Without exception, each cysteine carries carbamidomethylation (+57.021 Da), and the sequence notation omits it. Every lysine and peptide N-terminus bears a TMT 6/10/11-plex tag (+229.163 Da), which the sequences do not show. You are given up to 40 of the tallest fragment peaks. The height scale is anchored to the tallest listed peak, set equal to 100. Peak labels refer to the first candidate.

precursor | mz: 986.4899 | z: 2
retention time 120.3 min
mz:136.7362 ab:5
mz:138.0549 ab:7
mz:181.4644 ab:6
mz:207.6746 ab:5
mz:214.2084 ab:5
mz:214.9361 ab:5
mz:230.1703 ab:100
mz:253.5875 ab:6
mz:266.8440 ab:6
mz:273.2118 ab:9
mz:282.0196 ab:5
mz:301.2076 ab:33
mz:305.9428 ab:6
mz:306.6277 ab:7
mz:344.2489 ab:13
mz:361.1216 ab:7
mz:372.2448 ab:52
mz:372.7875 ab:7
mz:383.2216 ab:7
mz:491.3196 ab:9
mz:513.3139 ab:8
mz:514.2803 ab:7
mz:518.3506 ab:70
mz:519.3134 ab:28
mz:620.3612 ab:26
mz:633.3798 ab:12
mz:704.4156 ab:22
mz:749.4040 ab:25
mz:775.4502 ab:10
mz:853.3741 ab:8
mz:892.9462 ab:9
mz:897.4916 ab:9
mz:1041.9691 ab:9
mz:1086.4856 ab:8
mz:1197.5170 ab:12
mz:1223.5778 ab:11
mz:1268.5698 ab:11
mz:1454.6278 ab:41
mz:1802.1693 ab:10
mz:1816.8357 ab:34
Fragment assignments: 518.3506 y3 +KAA, 633.3798 y4 +D, 704.4156 y5 +A, 775.4502 y6 +A, 1223.5778 y9 +CCQ, 301.2076 b1 +A, 372.2448 b2 +A, 519.3134 b3 +F, 620.3612 b4 +T, 749.4040 b5 +E, 1197.5170 b8 +CCQ, 1268.5698 b9 +A, 1454.6278 b11 +AD, 273.2118 a1, 344.2489 a2, 491.3196 a3, 230.1703 intact tag
Candidates:
1) AAFTECCQAADKAA (prob. 0.99)
Modified residues: only the fixed ones
Intensity explained: 72%
Cleavages seen: 9 of 13
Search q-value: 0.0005
Species: Homo sapiens
Termini: one end was not made by the enzyme

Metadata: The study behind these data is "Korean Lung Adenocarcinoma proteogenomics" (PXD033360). The origin of the sample is Homo sapiens. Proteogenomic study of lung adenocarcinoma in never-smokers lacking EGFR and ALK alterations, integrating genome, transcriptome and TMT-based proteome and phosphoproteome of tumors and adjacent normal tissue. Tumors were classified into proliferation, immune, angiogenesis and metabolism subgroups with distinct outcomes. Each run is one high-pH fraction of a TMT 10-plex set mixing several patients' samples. Digestion was done with trypsin. Recorded with HCD fragmentation (instrument: Q Exactive).